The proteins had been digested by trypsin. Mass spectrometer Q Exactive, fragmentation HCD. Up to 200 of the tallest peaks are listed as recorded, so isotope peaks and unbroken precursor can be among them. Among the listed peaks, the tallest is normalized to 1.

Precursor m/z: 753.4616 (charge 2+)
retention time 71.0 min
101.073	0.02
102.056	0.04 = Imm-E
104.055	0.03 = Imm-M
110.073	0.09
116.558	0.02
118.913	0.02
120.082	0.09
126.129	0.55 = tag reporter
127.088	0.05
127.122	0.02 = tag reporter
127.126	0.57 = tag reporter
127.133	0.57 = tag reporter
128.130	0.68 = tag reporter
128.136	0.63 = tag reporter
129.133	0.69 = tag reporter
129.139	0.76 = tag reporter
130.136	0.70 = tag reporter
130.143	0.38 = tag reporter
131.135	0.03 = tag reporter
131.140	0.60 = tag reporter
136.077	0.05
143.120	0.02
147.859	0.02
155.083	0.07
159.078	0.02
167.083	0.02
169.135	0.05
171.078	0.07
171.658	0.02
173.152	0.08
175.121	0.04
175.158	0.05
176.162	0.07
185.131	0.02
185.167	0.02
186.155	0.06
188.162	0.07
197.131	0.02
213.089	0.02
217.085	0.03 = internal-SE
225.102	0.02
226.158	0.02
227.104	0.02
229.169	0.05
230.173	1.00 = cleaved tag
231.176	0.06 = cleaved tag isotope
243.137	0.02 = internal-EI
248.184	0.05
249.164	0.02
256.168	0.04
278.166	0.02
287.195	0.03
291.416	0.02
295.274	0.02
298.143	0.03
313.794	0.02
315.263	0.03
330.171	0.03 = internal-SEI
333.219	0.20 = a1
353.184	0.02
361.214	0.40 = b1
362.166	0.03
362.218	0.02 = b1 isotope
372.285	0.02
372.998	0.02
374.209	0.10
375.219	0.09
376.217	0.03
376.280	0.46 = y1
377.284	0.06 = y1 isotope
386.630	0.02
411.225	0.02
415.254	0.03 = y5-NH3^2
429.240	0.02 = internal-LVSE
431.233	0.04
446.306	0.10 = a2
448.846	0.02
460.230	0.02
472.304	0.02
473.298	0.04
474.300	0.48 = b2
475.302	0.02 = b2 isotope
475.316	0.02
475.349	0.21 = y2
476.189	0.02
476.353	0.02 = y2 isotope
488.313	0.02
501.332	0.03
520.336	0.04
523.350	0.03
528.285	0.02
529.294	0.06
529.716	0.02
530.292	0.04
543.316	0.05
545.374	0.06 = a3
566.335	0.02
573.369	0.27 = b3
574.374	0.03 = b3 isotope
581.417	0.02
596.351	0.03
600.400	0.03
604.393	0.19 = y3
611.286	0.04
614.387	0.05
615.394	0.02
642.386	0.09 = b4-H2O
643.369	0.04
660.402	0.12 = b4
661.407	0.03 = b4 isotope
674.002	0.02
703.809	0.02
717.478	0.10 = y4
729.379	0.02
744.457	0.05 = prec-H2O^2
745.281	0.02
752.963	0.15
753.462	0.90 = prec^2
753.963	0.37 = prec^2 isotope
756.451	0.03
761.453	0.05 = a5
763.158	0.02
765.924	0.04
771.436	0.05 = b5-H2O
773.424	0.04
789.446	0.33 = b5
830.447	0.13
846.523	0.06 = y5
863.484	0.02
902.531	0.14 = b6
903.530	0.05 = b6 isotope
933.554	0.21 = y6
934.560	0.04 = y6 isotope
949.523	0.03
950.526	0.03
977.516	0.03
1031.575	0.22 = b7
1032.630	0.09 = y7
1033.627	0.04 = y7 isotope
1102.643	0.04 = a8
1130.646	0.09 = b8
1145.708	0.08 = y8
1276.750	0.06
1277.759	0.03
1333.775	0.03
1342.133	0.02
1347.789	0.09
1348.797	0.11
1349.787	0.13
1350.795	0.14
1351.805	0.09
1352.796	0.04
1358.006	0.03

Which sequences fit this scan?
#1 [TMT6plex]-MLVSEIEVK[TMT6plex] | 0.99

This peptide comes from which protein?
Dystonin (Dst, Q91ZU6, Mus musculus), residues 1335 to 1343.

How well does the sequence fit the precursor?
Error +9.7 ppm vs. calculated m/z 753.4543.

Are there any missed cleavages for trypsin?
No.

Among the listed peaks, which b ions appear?
b1, b2, b3, b4, b5, b6, b7 and b8.